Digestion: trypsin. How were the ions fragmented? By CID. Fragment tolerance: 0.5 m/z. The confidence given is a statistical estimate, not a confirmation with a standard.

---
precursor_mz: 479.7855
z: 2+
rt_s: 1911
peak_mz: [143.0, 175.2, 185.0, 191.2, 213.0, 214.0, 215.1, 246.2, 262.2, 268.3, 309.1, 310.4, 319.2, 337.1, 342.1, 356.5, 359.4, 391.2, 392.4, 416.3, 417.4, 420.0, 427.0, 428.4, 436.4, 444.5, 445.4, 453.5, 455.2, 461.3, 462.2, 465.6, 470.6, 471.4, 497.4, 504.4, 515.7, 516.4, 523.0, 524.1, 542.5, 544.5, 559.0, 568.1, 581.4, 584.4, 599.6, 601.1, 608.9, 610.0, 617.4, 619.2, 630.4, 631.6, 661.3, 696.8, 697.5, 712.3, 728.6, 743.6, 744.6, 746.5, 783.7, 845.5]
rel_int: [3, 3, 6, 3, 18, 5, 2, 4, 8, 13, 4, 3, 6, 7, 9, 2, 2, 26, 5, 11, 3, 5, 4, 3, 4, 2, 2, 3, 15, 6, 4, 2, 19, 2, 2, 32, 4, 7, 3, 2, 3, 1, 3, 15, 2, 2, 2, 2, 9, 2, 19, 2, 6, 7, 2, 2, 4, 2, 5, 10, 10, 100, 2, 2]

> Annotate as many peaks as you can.
175.2 = y_1 +R, 262.2 = y_2 +S, 391.2 = y_3 +E, 504.4 = y_4 +L, 617.4 = y_5 +L, 746.5 = y_6 +E, 213.0 = b_2 +LV, 342.1 = b_3 +E, 455.2 = b_4 +L, 568.1 = b_5 +L, 697.5 = b_6 +E, 728.6 = y_6-H2O, 185.0 = a_2, 470.6 = precursor-H2O++, 392.4 = y_3 isotope

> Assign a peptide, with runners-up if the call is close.
LVELLESR - 99%

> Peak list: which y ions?
y1, y2, y3, y4, y5 and y6.

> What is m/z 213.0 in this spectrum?
Assignment for m/z 213.0: b_2, i.e. the first 2 residues (LV), charge 1+.

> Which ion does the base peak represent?
The ion y_6 gives the peak at m/z 746.5; it corresponds to the last 6 residues (ELLESR), charge 1+.